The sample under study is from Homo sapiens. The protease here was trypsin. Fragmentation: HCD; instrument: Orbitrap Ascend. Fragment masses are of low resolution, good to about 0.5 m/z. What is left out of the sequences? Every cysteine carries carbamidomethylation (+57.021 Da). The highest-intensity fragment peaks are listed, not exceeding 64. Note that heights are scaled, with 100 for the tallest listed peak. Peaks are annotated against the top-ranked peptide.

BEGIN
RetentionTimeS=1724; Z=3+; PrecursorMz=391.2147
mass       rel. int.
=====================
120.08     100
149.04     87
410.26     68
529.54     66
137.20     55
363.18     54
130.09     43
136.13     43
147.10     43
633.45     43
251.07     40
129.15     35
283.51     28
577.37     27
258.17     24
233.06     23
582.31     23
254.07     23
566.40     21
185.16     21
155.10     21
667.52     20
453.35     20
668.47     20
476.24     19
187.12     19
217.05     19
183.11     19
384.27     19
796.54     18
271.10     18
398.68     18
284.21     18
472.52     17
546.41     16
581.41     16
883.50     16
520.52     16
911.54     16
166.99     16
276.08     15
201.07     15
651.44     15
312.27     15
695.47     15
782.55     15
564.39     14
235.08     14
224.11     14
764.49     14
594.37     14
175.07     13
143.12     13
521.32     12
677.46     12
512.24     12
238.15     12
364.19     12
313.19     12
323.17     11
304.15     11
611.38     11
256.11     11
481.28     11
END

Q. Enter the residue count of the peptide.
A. 10 amino acid residues.

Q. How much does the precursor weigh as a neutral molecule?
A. 1170.622 Da, where the mass equals 3 times (m/z − 1.00728).

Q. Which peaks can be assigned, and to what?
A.
* 120.08 = imm. F
* 136.13 = imm. Y
* 137.20 = y1-H2O
* 155.10 = y1
* 398.68 = y7++
* 410.26 = y4
* 529.54 = y9++
* 546.41 = y5
* 633.45 = y6
* 796.54 = y7
* 911.54 = y8

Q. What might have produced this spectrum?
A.
- LFDYSK(+8.01)PSAK(+8.01) - very strong